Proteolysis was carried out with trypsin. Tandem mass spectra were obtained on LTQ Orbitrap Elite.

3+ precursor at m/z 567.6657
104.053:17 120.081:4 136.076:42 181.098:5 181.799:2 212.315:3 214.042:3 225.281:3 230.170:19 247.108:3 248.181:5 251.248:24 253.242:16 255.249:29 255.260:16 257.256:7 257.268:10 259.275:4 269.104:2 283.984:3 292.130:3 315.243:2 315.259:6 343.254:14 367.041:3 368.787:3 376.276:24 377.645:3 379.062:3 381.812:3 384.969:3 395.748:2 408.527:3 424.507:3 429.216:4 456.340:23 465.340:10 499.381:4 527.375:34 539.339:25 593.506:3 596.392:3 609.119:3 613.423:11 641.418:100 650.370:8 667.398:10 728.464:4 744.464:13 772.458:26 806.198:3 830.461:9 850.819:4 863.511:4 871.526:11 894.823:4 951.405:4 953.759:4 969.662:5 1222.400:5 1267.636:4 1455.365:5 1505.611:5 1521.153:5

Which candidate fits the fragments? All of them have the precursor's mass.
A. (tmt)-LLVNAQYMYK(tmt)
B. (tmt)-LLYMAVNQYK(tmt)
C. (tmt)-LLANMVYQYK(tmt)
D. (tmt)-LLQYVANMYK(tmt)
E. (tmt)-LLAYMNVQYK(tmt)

Candidate C.

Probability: 0.99
Labelled peaks:
104.053  Imm-M
136.076  Imm-Y
230.170  whole tag
292.130  int YQ
315.259  a1
343.254  b1
376.276  y1
456.340  b2
499.381  a3
527.375  b3
539.339  y2
613.423  a4
641.418  b4
650.370  y3-17
667.398  y3
744.464  a5
772.458  b5
830.461  y4
871.526  b6